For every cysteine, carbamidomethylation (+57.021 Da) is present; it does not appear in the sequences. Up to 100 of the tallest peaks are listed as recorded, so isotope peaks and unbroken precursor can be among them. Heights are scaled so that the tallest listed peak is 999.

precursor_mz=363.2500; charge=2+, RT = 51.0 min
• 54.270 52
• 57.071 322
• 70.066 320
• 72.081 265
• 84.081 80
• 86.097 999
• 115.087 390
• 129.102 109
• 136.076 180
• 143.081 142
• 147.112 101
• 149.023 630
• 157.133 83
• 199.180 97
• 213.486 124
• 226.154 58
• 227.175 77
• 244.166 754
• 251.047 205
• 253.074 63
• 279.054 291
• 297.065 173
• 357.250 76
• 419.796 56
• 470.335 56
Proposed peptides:
1. AAILLPK (prob. 0.99)
Elemental formula: C35H64N8O8
Calculated mass: 724.4847 Da
Explained intensity: 57%
Bonds covered: 5 of 6
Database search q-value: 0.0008
From protein: Elongation factor 4 (lepA, A0AAJ5VDQ4)
Protein positions: 420-426
Neutral mass: 724.485 Da
Identified fragments:
  70.066 Imm-P
  84.081 Imm-K-NH3
  86.097 Imm-L/I
  115.087 a2
  129.102 y1-H2O
  143.081 b2
  147.112 y1
  199.180 int. IL-CO
  226.154 y2-H2O
  227.175 int. IL
  244.166 y2
  357.250 y3
  470.335 y4

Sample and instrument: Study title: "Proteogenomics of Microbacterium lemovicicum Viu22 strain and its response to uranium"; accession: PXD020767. The sample was prepared from Microbacterium sp. LEw-1055. Recorded for this sample: strain: Viu22. Proteolytic enzyme: trypsin. The instrument was Q Exactive HF.